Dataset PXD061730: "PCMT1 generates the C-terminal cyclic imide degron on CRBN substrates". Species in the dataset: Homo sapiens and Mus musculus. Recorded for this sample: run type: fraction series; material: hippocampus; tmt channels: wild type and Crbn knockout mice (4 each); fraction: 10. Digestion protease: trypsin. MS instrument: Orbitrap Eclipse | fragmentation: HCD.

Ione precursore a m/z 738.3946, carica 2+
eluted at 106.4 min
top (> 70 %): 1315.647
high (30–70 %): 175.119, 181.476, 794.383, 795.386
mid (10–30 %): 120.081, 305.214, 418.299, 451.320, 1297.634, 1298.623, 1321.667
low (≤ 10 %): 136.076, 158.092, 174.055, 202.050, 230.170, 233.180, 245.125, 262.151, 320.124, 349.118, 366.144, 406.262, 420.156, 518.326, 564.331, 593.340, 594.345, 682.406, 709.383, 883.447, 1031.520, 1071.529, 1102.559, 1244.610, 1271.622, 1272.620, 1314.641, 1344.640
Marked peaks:
- y6-17, 794.383
- y1, 175.119
- cleaved tag, 305.214
- imm F, 120.081
- y2-17, 245.125
- b5, 883.447
- y1-17, 158.092
- b1, 406.262
- b3, 564.331
- y2, 262.151
- y5, 593.340
Putative peptide: (+304.21)-TSATW(+31.99)FALSR
Chance of being right: 90%
Competing matches: none in contention
Mods: a TMTpro tag on the N-terminus and dioxidation on W5; Calculated monoisotopic mass: 1474.7741 Da; Precursor mass error: +0.4 ppm; Intensity explained: 27%; Bond coverage: 5 of 9; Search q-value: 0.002; Source protein: Sodium/potassium-transporting ATPase subunit alpha-1 (Atp1a1, Q8VDN2); Location: 414-423